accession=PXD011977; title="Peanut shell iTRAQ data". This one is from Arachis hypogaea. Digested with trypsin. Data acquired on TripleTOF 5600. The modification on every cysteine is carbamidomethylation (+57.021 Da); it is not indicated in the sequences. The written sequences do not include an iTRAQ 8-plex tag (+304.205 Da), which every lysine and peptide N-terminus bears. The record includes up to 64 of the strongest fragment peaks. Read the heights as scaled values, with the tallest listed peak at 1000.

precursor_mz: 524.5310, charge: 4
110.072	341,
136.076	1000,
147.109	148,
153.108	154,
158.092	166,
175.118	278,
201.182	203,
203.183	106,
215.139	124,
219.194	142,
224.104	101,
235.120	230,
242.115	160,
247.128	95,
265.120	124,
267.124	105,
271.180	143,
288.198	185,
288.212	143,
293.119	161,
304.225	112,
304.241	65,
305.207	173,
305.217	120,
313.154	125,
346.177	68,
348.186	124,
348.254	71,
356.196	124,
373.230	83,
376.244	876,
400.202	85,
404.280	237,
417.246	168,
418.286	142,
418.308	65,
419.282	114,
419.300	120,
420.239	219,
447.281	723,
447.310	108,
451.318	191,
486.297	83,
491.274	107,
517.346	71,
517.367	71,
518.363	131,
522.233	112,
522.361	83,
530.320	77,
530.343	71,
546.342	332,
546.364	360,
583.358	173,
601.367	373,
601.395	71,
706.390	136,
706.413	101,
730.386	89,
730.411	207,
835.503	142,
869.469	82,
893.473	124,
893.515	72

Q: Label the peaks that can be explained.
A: 175.118 = y1, 288.198 = y2, 417.246 = y3, 530.320 = y4, 601.367 = y5, 730.411 = y6, 893.473 = y7, 376.244 = b1, 447.281 = b2, 546.364 = b3, 158.092 = y1-NH3, 271.180 = y2-NH3, 583.358 = y5-H2O, 348.254 = a1, 419.300 = a2, 518.363 = a3, 224.104 = int PSG-H2O, 242.115 = int PSG, 136.076 = imm(Y)

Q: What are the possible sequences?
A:
- AAVPSGASTGVYEALELR (very high)

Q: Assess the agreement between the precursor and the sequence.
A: Theoretical m/z = 524.5389, thus error = -15.0 ppm.